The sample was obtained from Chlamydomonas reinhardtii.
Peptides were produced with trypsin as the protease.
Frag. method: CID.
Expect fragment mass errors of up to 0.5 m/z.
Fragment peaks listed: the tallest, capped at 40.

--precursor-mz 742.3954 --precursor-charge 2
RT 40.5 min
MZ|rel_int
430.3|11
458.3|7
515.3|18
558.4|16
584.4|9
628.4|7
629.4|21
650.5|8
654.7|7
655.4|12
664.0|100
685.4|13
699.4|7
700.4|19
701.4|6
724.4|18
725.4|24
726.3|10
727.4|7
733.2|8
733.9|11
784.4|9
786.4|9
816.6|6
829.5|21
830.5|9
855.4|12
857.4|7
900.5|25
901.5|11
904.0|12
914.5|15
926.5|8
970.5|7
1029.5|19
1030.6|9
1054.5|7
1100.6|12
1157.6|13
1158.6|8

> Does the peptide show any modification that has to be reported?
No, there is none to report.

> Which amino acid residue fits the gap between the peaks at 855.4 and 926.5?
The two peaks differ by 71.1; this matches alanine (A), residue mass 71.0.

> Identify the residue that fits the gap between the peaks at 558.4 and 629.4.
Delta = 71.0; match: alanine (A) (residue mass 71.0).

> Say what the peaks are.
y4 at 430.3, y5 at 558.4, y6 at 629.4, y7 at 700.4, y8 at 829.5, y9 at 900.5, y10 at 1029.5, y10++ at 515.3, y11 at 1100.6, y12 at 1157.6, y14++ at 650.5, b7 at 584.4, b8 at 655.4, b9 at 784.4, b10 at 855.4, b11 at 926.5, b12 at 1054.5, y7 isotope at 701.4, y8 isotope at 830.5, y9 isotope at 901.5, y10 isotope at 1030.6, y12 isotope at 1158.6

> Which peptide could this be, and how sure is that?
LAAAGAEAEAAQAALR - 99%